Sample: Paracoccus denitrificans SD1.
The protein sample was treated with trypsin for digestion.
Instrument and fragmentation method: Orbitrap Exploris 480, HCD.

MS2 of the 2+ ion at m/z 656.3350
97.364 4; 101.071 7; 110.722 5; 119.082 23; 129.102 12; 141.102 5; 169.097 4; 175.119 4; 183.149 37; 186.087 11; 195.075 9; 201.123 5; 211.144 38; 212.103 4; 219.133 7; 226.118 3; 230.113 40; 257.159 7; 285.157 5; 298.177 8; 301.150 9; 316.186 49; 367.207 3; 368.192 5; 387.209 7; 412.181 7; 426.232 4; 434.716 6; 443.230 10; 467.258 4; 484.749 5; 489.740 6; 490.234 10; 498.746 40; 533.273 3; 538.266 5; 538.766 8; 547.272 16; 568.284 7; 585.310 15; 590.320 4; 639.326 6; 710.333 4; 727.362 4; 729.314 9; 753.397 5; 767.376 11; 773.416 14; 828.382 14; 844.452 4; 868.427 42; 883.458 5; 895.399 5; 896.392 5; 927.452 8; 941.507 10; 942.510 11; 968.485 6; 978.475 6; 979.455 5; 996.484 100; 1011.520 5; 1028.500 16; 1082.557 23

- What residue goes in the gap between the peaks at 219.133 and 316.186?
  The match is proline (P): gap 97.053, residue mass 97.053.

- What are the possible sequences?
  1. TQAQRPADQPLS - 99%

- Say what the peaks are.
  101.07 -> Imm-Q, 141.10 -> PA-CO internal, 169.10 -> PA internal, 183.15 -> PL-CO internal, 201.12 -> y2-H2O, 211.14 -> PL internal, 212.10 -> b2-H2O, 219.13 -> y2, 226.12 -> QP internal, 230.11 -> b2, 298.18 -> y3-H2O, 301.15 -> b3, 316.19 -> y3, 412.18 -> b4-NH3, 426.23 -> y4-H2O, 434.72 -> b8 2+, 489.74 -> b9-H2O 2+, 490.23 -> b9-NH3 2+, 498.75 -> b9 2+, 533.27 -> y10-NH3 2+, 538.27 -> b10-H2O 2+, 547.27 -> b10 2+, 568.28 -> b5-NH3, 585.31 -> b5, 710.33 -> y7-NH3, 727.36 -> y7, 753.40 -> b7, 868.43 -> b8, 883.46 -> y8, 968.49 -> a9, 978.48 -> b9-H2O, 979.46 -> b9-NH3, 996.48 -> b9, 1011.52 -> y9, 1082.56 -> y10
Further peaks fit a co-eluting peptide: GGAVTVVSAHDDGK, 2+, precursor 656.83. Ions: 186.09 -> b3, 285.16 -> b4, 729.31 -> y7, 828.38 -> y8, 927.45 -> y9, 1028.50 -> y10